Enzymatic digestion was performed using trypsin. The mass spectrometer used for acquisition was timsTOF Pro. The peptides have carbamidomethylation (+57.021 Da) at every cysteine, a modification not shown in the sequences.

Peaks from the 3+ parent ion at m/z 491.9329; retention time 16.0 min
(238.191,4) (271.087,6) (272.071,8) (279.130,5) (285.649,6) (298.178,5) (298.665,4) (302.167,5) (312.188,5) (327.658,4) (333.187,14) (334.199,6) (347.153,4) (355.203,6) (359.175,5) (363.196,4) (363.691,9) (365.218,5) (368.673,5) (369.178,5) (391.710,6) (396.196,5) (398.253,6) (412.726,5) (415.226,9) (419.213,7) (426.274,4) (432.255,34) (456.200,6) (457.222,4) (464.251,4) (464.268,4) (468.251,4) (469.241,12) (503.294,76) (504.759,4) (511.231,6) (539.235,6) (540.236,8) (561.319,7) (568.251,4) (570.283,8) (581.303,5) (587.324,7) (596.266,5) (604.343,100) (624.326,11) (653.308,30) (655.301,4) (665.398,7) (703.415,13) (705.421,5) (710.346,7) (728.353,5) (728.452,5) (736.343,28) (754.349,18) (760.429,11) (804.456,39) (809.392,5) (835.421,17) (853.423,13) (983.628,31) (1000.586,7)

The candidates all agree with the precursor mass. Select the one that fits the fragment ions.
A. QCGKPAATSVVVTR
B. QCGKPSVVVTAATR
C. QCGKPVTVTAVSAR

C: QCGKPVTVTAVSAR. Tally of matched b and y ions: 1 for A, 1 for B and 7 for C.

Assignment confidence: confident, 99%
Explained peaks: 271.087 b2-H2O, 272.071 b2-NH3, 298.178 int PVT, 333.187 y3, 415.226 y4-NH3, 426.274 int KPVT, 432.255 y4, 456.200 b4-H2O, 503.294 y5, 587.324 y6-NH3, 604.343 y6, 653.308 b6-NH3, 703.415 y7, 754.349 b7-NH3, 804.456 y8, 853.423 b8-NH3, 1000.586 y10